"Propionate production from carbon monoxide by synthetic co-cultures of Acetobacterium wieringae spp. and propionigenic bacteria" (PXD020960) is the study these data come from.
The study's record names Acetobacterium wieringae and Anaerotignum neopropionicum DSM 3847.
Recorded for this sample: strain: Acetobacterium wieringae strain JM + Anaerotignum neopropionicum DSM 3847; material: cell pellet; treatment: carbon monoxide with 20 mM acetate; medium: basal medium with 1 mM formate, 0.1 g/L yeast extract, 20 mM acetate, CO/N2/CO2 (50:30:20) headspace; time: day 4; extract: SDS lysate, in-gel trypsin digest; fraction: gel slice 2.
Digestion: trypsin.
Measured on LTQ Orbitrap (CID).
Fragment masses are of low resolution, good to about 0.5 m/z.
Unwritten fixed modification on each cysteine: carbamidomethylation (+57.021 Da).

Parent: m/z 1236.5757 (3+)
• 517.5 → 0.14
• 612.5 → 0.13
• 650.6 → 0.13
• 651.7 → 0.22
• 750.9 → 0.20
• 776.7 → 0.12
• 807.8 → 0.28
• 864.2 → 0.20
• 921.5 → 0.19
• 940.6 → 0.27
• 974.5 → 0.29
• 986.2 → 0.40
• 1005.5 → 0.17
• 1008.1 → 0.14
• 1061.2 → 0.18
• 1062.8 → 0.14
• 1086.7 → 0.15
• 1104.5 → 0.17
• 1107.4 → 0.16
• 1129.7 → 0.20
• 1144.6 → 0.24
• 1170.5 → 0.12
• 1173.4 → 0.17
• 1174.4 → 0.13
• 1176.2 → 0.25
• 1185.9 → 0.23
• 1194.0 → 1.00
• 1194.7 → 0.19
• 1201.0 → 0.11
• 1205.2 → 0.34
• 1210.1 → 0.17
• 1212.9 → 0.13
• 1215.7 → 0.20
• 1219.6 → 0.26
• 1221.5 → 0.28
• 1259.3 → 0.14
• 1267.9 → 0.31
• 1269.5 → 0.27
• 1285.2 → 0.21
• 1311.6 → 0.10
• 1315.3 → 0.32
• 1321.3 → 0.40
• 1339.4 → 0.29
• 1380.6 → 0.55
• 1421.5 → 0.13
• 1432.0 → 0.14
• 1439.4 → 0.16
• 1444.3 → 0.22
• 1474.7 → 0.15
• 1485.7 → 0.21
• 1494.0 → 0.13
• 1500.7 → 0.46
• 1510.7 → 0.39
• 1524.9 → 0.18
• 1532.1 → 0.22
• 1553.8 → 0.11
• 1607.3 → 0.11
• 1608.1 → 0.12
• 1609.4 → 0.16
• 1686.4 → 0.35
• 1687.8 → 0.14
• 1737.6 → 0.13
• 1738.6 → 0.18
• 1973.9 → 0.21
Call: TPEYGDDGILLFADCALNQNPTPAELACIAGDSAK [very likely]
Explained intensity: 37%
Cleavages seen: 12 of 34
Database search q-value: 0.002
Species: Anaerotignum neopropionicum
Precursor neutral mass: 3706.705 Da
Order taken from the database: T1-Y4, G5-I9, A13-A16, L17-Q19, P21-T22, A24-E25, L26-A27, C28-K35
Fragment matches:
1005.5 → y10
1205.2 → y12
651.7 → y13 2+
1500.7 → y15
750.9 → y15 2+
807.8 → y16 2+
1194.0 → y23 2+
1267.9 → y24 2+
1380.6 → y26 2+
1609.4 → y31 2+
1061.2 → b10
1321.3 → b12
1738.6 → b16
1104.5 → b20 2+
1444.3 → b27 2+
974.5 → b18-H2O 2+
1607.3 → b30-H2O 2+